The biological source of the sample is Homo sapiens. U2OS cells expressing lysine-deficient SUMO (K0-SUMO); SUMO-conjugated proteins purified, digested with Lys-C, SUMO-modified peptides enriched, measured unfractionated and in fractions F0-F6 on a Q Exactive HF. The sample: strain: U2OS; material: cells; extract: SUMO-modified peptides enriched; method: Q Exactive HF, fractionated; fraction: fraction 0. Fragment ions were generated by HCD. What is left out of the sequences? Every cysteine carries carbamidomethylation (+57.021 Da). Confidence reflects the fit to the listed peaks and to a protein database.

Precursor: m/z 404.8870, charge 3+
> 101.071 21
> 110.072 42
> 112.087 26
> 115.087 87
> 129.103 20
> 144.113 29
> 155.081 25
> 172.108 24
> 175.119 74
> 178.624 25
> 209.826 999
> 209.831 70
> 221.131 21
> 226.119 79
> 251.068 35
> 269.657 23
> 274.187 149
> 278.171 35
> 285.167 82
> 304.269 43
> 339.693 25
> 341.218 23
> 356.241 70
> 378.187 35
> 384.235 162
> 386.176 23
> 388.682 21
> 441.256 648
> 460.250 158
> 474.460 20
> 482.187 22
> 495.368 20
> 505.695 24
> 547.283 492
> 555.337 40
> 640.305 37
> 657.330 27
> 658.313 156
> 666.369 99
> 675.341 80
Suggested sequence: RQVGPQSGEVR (confidence 99%)
Formula: C49H85N19O17
Calculated monoisotopic mass: 1211.6371 Da
Error: +1.7 ppm
Cleavages seen: 8 of 10
Protein: Methyl-CpG-binding domain protein 1 (MBD1, Q9UIS9)
Protein positions: 98-108
Organism: Homo sapiens
Precursor neutral mass: 1211.639 Da
Annotated peaks: {"101.071": "Q immonium", "112.087": "R-NH3 immonium", "155.081": "GP internal", "175.119": "y1+", "221.131": "b4++", "226.119": "PQ internal", "269.657": "b5++", "274.187": "y2+", "285.167": "b2+", "356.241": "a3+", "378.187": "y7-NH3++", "384.235": "b3+", "441.256": "b4+", "460.250": "y4+", "547.283": "y5+", "657.330": "y6-H2O+", "658.313": "y6-NH3+", "666.369": "b6+", "675.341": "y6+"}